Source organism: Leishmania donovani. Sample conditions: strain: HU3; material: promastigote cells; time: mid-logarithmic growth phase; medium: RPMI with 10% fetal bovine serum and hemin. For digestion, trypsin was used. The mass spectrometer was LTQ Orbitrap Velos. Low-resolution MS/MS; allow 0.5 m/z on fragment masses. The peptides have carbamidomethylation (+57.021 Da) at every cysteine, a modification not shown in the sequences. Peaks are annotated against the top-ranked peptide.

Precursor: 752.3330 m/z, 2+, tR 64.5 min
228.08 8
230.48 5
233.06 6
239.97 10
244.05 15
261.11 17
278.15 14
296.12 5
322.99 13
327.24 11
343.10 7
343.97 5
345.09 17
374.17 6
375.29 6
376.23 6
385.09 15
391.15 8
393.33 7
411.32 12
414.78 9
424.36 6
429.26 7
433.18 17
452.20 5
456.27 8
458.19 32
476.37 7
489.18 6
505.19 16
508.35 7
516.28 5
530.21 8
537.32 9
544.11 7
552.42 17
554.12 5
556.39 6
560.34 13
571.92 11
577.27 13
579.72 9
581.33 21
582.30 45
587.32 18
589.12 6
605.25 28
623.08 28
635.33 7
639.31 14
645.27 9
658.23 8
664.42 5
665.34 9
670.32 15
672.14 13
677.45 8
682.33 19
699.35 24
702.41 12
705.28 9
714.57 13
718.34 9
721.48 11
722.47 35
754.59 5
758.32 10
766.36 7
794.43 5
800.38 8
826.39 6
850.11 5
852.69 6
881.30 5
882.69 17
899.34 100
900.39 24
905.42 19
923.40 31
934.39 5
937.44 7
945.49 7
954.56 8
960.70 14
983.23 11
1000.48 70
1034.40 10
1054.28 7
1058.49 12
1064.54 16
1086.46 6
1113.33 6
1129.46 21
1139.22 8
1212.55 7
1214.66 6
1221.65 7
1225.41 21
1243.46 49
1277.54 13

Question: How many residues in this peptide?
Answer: Number of residues: 12.

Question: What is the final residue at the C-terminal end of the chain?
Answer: Arginine (R)

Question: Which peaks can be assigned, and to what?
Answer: b2 at 261.11 | a5 at 577.27 | y4 at 581.33 | b5-H2O at 587.32 | b5 at 605.25 | y5 at 682.33 | y7-H2O at 881.30 | y7 at 899.34 | y7 M+1 at 900.39 | b8-H2O at 905.42 | b8 at 923.40 | y8 at 1000.48 | a9 at 1058.49 | b9 at 1086.46 | y9 at 1129.46 | y10 at 1243.46

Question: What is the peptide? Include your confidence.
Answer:
1. FINETCGTYNER [0.99]